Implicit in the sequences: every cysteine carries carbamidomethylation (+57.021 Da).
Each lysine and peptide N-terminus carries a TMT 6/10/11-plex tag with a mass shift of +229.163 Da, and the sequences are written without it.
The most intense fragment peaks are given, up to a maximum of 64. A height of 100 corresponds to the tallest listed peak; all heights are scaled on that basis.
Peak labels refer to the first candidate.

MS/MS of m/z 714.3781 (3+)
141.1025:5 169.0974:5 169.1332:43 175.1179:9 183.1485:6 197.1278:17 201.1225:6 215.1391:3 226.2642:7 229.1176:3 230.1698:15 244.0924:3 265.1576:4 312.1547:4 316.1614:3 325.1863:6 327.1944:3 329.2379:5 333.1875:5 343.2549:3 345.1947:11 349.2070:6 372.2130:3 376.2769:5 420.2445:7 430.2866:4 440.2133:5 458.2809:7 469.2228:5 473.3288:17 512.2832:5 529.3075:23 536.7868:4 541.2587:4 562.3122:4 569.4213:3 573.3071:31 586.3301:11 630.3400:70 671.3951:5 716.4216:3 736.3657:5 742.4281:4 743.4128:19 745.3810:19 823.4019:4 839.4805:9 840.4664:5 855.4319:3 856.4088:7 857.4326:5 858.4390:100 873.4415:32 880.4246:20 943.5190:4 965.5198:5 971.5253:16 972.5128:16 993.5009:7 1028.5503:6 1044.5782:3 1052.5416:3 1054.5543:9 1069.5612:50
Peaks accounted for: 169.1332 int PV-CO | 175.1179 y1 | 197.1278 int PV | 201.1225 int LN(+0.98)-CO | 215.1391 int LT | 229.1176 int LN(+0.98) | 230.1698 whole tag | 244.0924 int QD | 265.1576 y5^2+ | 316.1614 y3-NH3 | 325.1863 int PVQ | 333.1875 y3 | 345.1947 b1 | 430.2866 a2 | 440.2133 int PVQD | 458.2809 b2 | 512.2832 y5-NH3 | 529.3075 y5 | 541.2587 int PVQDT | 573.3071 b3 | 743.4128 b5 | 745.3810 y7 | 855.4319 y8-H2O | 856.4088 y8-NH3 | 858.4390 b6 | 873.4415 y8 | 971.5253 b7 | 972.5128 y9 | 1052.5416 y10-NH3 | 1054.5543 b8-H2O | 1069.5612 y10
Potential peptides:
1. DLN(+0.98)GIDLTPVQDTPVASR, probability 99%
Modified residues: deamidation on N3 | Precursor error: -4.2 ppm | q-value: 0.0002 | Protein: Axin interactor, dorsalization-associated protein (AIDA, Q96BJ3) | Protein positions: 195-212 | Protein's organism: Homo sapiens | Neutral mass: 2140.112 Da

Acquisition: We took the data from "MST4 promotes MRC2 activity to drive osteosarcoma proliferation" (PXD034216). The sample was taken from Homo sapiens. Sample details: strain: SaOS-2; material: osteosarcoma cells; tmt mix: MST4 overexpression and empty vector control, three replicates each. Enzymatic digestion was performed using trypsin. MS2 spectra: HCD, acquired on Orbitrap Fusion.